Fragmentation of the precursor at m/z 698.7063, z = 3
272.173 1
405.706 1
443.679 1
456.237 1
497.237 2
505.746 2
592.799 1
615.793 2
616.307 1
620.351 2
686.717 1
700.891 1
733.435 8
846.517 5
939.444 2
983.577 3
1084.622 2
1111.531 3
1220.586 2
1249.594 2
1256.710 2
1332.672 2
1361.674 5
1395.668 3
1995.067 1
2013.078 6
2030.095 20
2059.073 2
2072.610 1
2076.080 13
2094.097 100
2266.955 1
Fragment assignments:
620.351	y5+
733.435	y6+
846.517	y7+
983.577	y8+
1084.622	y9+
1256.710	y11+
939.444	b8+
505.746	b9++
1111.531	b10+
1361.674	b12+
615.793	b11-H2O++
2094.097	precursor+
Rank 1: RPVM[Oxidation]SNHTATHILNFALR (90%)
PTMs: oxidation on M4
Molecular formula: C91H148N30O25S
Precursor mass error: +0.9 ppm
Explained intensity: 67%
From protein: Alanine--tRNA ligase, cytoplasmic (Aars1, Q8BGQ7)
Protein positions: 599-616
Species: Mus musculus
Precursor neutral mass: 2093.097 Da

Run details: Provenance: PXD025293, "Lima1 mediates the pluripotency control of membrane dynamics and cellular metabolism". The sample comes from Mus musculus. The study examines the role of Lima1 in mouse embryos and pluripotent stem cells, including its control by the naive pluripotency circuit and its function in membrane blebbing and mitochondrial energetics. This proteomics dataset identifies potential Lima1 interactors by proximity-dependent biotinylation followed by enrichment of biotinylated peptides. Proximity-biotinylated lysates (1 mg) digested with LysC/trypsin; biotinylated peptides enriched with anti-biotin antibody beads; C18 Stage tips; nanoElute C18 90 min gradient; timsTOF Pro positive mode PASEF. Sample conditions: treatment: proximity-dependent biotinylation of Lima1 interactors; extract: anti-biotin antibody enrichment of biotinylated peptides. Proteins were proteolysed with trypsin. Instrument = timsTOF Pro. Processing: isotope clusters collapsed and converted to charge 1; other peaks left as measured.